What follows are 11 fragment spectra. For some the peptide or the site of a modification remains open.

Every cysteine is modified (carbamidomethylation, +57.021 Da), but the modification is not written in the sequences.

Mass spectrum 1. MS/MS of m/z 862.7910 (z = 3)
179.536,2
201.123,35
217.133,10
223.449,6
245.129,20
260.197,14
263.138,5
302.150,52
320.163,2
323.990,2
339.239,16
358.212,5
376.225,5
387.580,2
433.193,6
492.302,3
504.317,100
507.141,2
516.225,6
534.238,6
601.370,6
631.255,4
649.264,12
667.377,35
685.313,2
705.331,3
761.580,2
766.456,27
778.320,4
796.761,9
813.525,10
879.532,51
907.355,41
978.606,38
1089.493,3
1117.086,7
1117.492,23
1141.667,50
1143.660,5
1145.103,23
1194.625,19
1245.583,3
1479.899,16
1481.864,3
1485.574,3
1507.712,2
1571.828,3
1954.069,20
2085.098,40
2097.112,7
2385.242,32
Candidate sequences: {"VTPGFMTDEEPLKYVIVYPFIK": "99%"}
Modified residues: none
Precursor mass error: +0.8 ppm
Organism: Nitrososphaera viennensis
Ions assigned: b2 at 201.123 | int. PF-CO at 217.133 | int. PF at 245.129 | y2 at 260.197 | int. YV at 263.138 | int. PGF at 302.150 | int. PLK at 339.239 | int. PFI at 358.212 | int. YVI at 376.225 | int. PGFM at 433.193 | y4 at 504.317 | int. PGFMT at 534.238 | int. PLKYV at 601.370 | int. PGFMTD at 649.264 | y5 at 667.377 | y6 at 766.456 | y7 at 879.532 | y8 at 978.606 | y9 at 1141.667 | y19²⁺ at 1145.103 | y12 at 1479.899 | y16 at 1954.069 | y17 at 2085.098

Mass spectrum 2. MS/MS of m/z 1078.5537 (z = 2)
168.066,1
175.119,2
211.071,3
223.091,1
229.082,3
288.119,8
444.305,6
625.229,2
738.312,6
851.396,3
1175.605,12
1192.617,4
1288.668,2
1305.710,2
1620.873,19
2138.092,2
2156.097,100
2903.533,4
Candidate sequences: {"ISGYDAMIIPGGFAFGDRLR": "90%"}
Modified residues: none
Precursor mass error: +2.0 ppm
Organism: Nitrososphaera viennensis
Ions assigned: y1 at 175.119 | y3 at 444.305 | b7 at 738.312 | b8 at 851.396 | y11-NH3 at 1175.605 | y11 at 1192.617 | y12-NH3 at 1288.668 | y12 at 1305.710 | y15 at 1620.873 | precursor at 2156.097

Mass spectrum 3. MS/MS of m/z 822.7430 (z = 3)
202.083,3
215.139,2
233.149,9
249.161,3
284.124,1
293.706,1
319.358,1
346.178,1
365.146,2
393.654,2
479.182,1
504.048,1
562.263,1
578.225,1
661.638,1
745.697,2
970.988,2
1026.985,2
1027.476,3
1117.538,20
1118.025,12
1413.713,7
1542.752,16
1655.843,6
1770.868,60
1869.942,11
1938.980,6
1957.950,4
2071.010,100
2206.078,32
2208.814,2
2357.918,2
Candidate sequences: {"ERFEIARIPGEDEIDVSNYIT": "90%"}
Modified residues: none
Precursor mass error: -0.1 ppm
Organism: Nitrososphaera viennensis
Ions assigned: int. SN at 202.083 | y2-H2O at 215.139 | y2 at 233.149 | int. PGE at 284.124 | int. SNY at 365.146 | b4 at 562.263 | b19²⁺ at 1117.538 | b12 at 1413.713 | b13 at 1542.752 | b14 at 1655.843 | b15 at 1770.868 | b16 at 1869.942 | b17-H2O at 1938.980 | b18 at 2071.010

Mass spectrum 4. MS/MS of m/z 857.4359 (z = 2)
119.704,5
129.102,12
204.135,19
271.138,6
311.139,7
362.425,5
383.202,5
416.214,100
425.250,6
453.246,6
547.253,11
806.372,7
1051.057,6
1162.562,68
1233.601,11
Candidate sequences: {"VGGGPLANELSEDEAKK": "60%"}
Ions assigned: a2 at 129.102 | b4 at 271.138 | y10 at 1162.562 | y11 at 1233.601

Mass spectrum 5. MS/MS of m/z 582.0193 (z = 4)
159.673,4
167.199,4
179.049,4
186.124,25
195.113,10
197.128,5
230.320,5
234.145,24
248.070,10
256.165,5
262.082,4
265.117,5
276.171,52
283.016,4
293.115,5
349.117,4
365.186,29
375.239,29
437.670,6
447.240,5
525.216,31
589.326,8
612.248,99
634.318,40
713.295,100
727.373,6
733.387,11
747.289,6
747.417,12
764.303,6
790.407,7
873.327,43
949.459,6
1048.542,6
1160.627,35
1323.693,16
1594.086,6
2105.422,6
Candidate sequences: {"FKVSGDVGKEIYECTSCMSK": "99%"}
Modified residues: only the fixed ones
Precursor mass error: -0.3 ppm
Organism: Nitrososphaera viennensis
Ions assigned: int. GK at 186.124 | y2 at 234.145 | int. SC at 248.070 | int. YE-CO at 265.117 | b2 at 276.171 | int. YE at 293.115 | int. CTS at 349.117 | y3 at 365.186 | b3 at 375.239 | y4 at 525.216 | y5 at 612.248 | b6 at 634.318 | y6 at 713.295 | b7 at 733.387 | b8 at 790.407 | y7 at 873.327 | b11 at 1160.627 | b12 at 1323.693

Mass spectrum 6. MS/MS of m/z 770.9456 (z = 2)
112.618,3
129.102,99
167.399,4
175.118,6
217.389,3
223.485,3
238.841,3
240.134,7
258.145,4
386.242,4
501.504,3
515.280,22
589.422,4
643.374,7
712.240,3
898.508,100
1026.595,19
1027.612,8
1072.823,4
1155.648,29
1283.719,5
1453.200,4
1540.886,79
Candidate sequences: {"SGIKEKPEIWVVR": "90%"}
Modified residues: none
Precursor mass error: -0.4 ppm
Organism: Nitrososphaera viennensis
Ions assigned: y1 at 175.118 | b3-H2O at 240.134 | b3 at 258.145 | b4 at 386.242 | b5 at 515.280 | b6 at 643.374 | y7 at 898.508 | y8 at 1026.595 | y9 at 1155.648 | precursor at 1540.886

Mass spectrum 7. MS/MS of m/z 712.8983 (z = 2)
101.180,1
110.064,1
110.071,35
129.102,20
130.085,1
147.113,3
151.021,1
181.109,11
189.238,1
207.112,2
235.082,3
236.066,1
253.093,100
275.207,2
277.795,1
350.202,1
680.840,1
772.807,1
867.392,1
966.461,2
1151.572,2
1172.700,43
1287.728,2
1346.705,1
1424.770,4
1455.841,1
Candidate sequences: {"HDPEFLQVALKK": "99%"}
Modified residues: none
Precursor mass error: -0.2 ppm
Organism: Nitrososphaera viennensis
Ions assigned: imm H at 110.071 | y1-H2O at 129.102 | y1-NH3 at 130.085 | y1 at 147.113 | b2-H2O at 235.082 | b2 at 253.093 | y2 at 275.207 | b7 at 867.392 | b8 at 966.461 | y10 at 1172.700 | y11 at 1287.728

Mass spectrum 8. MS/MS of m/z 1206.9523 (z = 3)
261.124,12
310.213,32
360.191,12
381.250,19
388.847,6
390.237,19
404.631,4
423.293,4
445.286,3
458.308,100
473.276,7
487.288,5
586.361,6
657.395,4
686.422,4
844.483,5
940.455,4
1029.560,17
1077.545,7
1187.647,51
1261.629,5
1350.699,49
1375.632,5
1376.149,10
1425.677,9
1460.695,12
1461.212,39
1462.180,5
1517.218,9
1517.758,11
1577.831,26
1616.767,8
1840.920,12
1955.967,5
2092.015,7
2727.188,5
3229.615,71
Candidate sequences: {"LLYPVIAVNDAETKHDFDNIYGTGQSALDGIIR": "90%"}
Modified residues: none
Precursor mass error: -0.4 ppm
Organism: Nitrososphaera viennensis
Ions assigned: int. YP at 261.124 | int. PVI at 310.213 | int. YPV at 360.191 | int. PVIA at 381.250 | b3 at 390.237 | y4 at 458.308 | int. LYPV at 473.276 | b4 at 487.288 | b5 at 586.361 | y6 at 686.422 | y8 at 844.483 | y10 at 1029.560 | y12 at 1187.647 | y13 at 1350.699 | y25²⁺ at 1375.632 | y27²⁺ at 1460.695 | y15 at 1577.831 | y19 at 2092.015 | y30 at 3229.615

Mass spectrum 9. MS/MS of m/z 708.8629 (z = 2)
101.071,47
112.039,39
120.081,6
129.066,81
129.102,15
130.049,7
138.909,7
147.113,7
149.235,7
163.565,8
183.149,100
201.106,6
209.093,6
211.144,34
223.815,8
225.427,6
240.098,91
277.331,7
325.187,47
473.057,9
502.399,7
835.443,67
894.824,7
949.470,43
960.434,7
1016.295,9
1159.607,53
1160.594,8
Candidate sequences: {"[Acetyl]-SQPINPFEMALK": "90%"}
Modified residues: acetylation on the N-terminus
Precursor mass error: -0.5 ppm
Organism: Nitrososphaera viennensis
Ions assigned: imm Q at 101.071 | imm F at 120.081 | y1-H2O at 129.102 | b1 at 130.049 | y1 at 147.113 | b2-H2O at 240.098 | int. PIN at 325.187 | y7 at 835.443 | y8 at 949.470 | y10 at 1159.607

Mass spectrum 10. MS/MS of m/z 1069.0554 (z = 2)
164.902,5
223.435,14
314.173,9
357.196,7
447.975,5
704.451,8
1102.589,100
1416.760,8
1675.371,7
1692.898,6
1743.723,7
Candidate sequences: {"ELAMYLNSLPADDVLFGLR": "90%"}
Modified residues: none
Precursor mass error: +1.7 ppm
Organism: Nitrososphaera viennensis
Ions assigned: b3 at 314.173 | y6 at 704.451 | y10 at 1102.589 | y13 at 1416.760 | y15 at 1692.898

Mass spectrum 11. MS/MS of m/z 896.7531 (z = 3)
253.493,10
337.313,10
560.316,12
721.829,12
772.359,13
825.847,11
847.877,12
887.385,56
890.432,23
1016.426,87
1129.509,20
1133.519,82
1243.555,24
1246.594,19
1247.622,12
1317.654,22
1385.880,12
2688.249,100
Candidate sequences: {"GRNSDEIDELNQAINEQSDEQRK": "90%"}
Modified residues: none
Precursor mass error: -0.3 ppm
Organism: Nitrososphaera viennensis
Ions assigned: y4 at 560.316 | b13²⁺ at 721.829 | b7 at 772.359 | b8 at 887.385 | y7 at 890.432 | b9 at 1016.426 | b10 at 1129.509 | y9 at 1133.519 | b11 at 1243.555 | y10 at 1246.594 | precursor at 2688.249

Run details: Sample species: Nitrososphaera viennensis EN76. Biomass filtered, bead-beating lysis, TRIzol protein extraction, methanol/acetone wash, in-solution Lys-C/trypsin digestion, desalting; 0.5 µg peptides on EASY-Spray C18, label-free DDA HCD on Q Exactive Plus. Digest: trypsin. Acquisition was done on Q Exactive Plus. Fragment peaks have been charge-reduced to 1+ wherever their charge could be determined.